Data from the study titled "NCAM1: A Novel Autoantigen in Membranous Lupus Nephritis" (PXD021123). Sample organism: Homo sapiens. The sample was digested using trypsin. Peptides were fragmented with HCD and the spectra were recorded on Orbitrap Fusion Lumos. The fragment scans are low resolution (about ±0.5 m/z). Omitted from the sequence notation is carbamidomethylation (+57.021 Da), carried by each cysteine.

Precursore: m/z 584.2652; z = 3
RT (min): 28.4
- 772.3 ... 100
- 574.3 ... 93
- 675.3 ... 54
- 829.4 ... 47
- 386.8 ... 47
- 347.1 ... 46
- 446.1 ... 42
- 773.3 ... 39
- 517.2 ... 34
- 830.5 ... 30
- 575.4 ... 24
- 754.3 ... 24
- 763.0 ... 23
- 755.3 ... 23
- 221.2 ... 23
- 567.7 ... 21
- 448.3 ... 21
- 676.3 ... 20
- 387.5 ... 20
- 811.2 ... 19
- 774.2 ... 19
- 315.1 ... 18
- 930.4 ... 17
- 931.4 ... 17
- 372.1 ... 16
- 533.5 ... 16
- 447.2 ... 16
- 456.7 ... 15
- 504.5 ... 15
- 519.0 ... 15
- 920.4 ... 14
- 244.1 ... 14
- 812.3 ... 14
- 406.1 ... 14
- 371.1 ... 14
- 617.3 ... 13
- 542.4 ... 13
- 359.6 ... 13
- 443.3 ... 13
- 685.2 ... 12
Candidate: GEQGFMGNTGPTGAVGDR
Certainty: 0.99
Modified residues: none | Theoretical neutral mass: 1749.7740 Da | Error: -0.2 ppm | Backbone bonds with an ion: 11 of 17 | Protein: Collagen alpha-2(IV) chain (COL4A2, P08572) | Protein positions: 1350-1367 | Neutral mass: 1749.774 Da
Annotation: 772.3 y8, 574.3 y6, 675.3 y7, 829.4 y9, 386.8 y8^2, 347.1 y3, 446.1 y4, 773.3 y8 M+1, 517.2 y5, 830.5 y9 M+1, 575.4 y6 M+1, 676.3 y7 M+1, 315.1 b3, 930.4 y10, 372.1 b4, 447.2 y4 M+1, 456.7 y10-H2O^2, 617.3 y13^2, 542.4 y12-H2O^2